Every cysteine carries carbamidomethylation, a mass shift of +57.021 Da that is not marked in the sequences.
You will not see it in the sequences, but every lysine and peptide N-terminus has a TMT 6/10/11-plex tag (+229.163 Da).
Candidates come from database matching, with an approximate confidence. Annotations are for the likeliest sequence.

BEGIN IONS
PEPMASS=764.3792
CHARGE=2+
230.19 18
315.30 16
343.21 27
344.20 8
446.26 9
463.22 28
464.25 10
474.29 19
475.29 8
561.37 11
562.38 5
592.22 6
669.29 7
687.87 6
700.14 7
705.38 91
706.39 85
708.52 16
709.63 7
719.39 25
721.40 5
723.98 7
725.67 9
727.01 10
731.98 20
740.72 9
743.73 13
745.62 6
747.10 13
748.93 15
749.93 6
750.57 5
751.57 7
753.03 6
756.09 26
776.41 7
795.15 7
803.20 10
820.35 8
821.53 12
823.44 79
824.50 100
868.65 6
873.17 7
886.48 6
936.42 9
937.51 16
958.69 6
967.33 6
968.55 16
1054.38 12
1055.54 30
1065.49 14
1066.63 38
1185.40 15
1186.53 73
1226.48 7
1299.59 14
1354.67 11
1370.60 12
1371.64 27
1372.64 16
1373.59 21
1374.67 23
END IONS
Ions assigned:
ion	m/z
y4	463.22
y5	592.22
y6	705.38
y7	820.35
y8	967.33
y9	1054.38
y10	1185.40
b1	343.21
b2	474.29
b3	561.37
b4	708.52
b5	823.44
b6	936.42
b7	1065.49
a1	315.30
a2	446.26
y4 M+1	464.25
b2 M+1	475.29
b3 M+1	562.38
b4 M+1	709.63
Sequence: IMSFDIECAGR
Estimated confidence: very high, 99%
Elemental formula: C62[13C]4H107N16[15N]O20S2
Theoretical neutral mass: 1526.7424 Da
Precursor mass error: +0.9 ppm
Backbone bonds with an ion: 7 of 10
Species: Saccharomyces cerevisiae

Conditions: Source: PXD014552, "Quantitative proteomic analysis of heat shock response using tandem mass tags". Organism of origin: Saccharomyces cerevisiae. The fragment scans are low resolution (about ±0.5 m/z).